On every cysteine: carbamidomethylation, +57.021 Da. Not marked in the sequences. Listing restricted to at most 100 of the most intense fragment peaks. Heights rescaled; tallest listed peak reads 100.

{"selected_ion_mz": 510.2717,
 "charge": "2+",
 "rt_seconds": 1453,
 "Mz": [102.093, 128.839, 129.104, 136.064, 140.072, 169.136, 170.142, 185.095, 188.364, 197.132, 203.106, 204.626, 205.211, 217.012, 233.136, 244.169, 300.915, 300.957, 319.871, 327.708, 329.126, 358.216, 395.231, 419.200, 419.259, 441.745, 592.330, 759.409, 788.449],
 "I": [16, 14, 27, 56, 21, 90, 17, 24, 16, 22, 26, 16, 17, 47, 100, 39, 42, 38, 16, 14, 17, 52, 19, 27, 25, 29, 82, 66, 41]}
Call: M(+15.99)IGTQTQPK (probable)
Elemental formula: C42H74N12O15S | Mass error: +16.8 ppm | Explained intensity: 23% | Bond coverage: 3 of 8 | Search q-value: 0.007 | Protein's organism: Brochothrix thermosphacta | Measured neutral mass: 1018.529 Da
Interpreted peaks: 233.136 -> a2 | 244.169 -> y2 | 419.200 -> b4 | 759.409 -> y7

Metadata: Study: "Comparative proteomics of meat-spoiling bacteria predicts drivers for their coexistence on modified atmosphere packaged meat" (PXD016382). The sample: material: bacterial cells; medium: meat simulation medium; time: exponential growth phase. Protease for the digest: trypsin. The peptide ions were fragmented by HCD; the mass spectrometer was Q Exactive HF-X.